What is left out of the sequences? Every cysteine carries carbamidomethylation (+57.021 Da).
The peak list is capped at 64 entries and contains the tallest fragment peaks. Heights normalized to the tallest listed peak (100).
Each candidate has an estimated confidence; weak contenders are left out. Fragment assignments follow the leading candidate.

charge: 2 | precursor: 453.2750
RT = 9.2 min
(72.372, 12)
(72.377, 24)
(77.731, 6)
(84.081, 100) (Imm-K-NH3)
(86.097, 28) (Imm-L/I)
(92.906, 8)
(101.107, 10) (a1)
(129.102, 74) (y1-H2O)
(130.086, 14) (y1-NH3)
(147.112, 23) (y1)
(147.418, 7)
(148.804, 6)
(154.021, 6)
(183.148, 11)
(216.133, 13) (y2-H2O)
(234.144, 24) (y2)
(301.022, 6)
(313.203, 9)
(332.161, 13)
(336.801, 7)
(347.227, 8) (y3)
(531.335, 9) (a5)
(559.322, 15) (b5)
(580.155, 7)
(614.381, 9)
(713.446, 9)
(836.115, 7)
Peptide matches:
1. KVM(+15.99)AIISK 0.90
Mods: oxidation on M3
Calculated monoisotopic mass: 904.5416 Da
Share of listed intensity explained: 68%
Bonds covered: 3 of 7
Taxon: Nitrospira moscoviensis
Measured neutral mass: 904.535 Da
Residues the ladder does not order: K1-I5

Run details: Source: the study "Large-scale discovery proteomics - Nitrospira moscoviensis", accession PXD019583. Sample source (organism): Nitrospira moscoviensis. Recorded for this sample: run type: fraction series; strain: M-1; genome: NZ_CP011801.1; material: cells; medium: NOB mineral salts medium with nitrite; setting: membrane bioreactor, steady state; extract: soluble protein fraction, high pH reversed-phase fractionated; fraction: high pH fraction 5. The enzyme used for digestion was trypsin. Mass spectrometer used: Q Exactive.